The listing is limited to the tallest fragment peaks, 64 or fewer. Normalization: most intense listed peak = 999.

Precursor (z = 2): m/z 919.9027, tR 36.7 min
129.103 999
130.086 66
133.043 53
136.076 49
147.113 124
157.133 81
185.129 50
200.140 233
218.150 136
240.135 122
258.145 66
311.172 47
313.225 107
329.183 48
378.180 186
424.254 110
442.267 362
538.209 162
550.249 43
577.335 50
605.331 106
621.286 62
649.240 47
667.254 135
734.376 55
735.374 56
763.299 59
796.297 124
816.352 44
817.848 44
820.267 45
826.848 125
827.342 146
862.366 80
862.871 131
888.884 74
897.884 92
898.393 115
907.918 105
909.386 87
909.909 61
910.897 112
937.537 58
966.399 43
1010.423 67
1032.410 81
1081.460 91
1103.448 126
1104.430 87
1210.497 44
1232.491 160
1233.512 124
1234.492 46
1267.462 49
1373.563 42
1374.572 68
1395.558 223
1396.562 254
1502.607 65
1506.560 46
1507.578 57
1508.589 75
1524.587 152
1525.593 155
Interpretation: LAKEYEATLEEC[Carbamidomethyl]C[Carbamidomethyl]AK + an aluminium ion in place of three protons (+23.958 Da) (site open)
Conf.: 0.90
Species: Bos taurus
Measured neutral mass: 1837.791 Da
Assigned peaks:
129.103 999 y1-H2O
130.086 66 y1-NH3
133.043 53 imm(C(cam))
136.076 49 imm(Y)
147.113 124 y1
157.133 81 a2
185.129 50 b2
200.140 233 y2-H2O
218.150 136 y2
240.135 122 unknown
258.145 66 unknown
311.172 47 unknown
313.225 107 b3
329.183 48 unknown
378.180 186 y3
424.254 110 unknown
442.267 362 unknown
538.209 162 y4
550.249 43 unknown
577.335 50 unknown
605.331 106 unknown
621.286 62 unknown
649.240 47 y5-H2O
667.254 135 y5
734.376 55 unknown
735.374 56 unknown
763.299 59 unknown
796.297 124 y6
816.352 44 unknown
817.848 44 unknown
820.267 45 unknown
826.848 125 unknown
827.342 146 unknown
862.366 80 unknown
862.871 131 unknown
888.884 74 unknown
897.884 92 unknown
898.393 115 unknown
907.918 105 unknown
909.386 87 y7
909.909 61 unknown
910.897 112 parent-H2O++
937.537 58 unknown
966.399 43 unknown
1010.423 67 y8
1032.410 81 unknown
1081.460 91 y9
1103.448 126 unknown
1104.430 87 unknown
1210.497 44 y10
1232.491 160 unknown
1233.512 124 unknown
1234.492 46 unknown
1267.462 49 unknown
1373.563 42 y11
1374.572 68 y11 isotope
1395.558 223 unknown
1396.562 254 unknown
1502.607 65 unknown
1506.560 46 unknown
1507.578 57 unknown
1508.589 75 y12-H2O
1524.587 152 unknown
1525.593 155 unknown

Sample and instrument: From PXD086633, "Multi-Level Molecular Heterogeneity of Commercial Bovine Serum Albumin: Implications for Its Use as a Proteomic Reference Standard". Sample species: Bos taurus. Denatured in 6 M guanidine-HCl with DTT, alkylated with iodoacetamide, desalted, trypsin digested overnight (50:1), C18 desalted; 1 pmol analysed by nanoflow LC-MS/MS on a Q Exactive. Recorded for this sample: material: commercial serum albumin preparation; commercial source: Sigma-Aldrich; extract: reduced, carbamidomethylated, trypsin digest. Protein digestion was performed with trypsin. Fragmentation was carried out by HCD, with Q Exactive as the instrument.